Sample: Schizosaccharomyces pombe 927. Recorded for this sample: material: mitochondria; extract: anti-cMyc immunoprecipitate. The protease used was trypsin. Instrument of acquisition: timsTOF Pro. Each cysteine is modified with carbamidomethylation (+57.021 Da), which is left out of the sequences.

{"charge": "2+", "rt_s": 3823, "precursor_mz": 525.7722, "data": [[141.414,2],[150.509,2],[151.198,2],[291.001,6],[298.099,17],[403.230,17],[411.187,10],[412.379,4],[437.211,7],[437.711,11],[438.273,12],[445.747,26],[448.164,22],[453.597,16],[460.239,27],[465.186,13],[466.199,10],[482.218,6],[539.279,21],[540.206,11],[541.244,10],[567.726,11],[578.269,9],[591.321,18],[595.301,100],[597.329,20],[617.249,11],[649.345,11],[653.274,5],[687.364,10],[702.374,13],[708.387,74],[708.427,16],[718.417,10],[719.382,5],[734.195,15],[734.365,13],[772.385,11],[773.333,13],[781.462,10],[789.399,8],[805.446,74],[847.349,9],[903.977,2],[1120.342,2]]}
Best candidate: SGTPILCFR 0.98
Modifications: only the fixed ones; Formula: C46H75N13O13S; Mass error: -2.8 ppm; Share of listed intensity explained: 40%; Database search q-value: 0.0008; Species: Schizosaccharomyces pombe; Order taken from the database: S1-T3, C7-R9
Peak annotations:
595.301  y4
805.446  y6
708.387  y5
403.230  y6^2
465.186  y3-17
578.269  y4-17
482.218  y3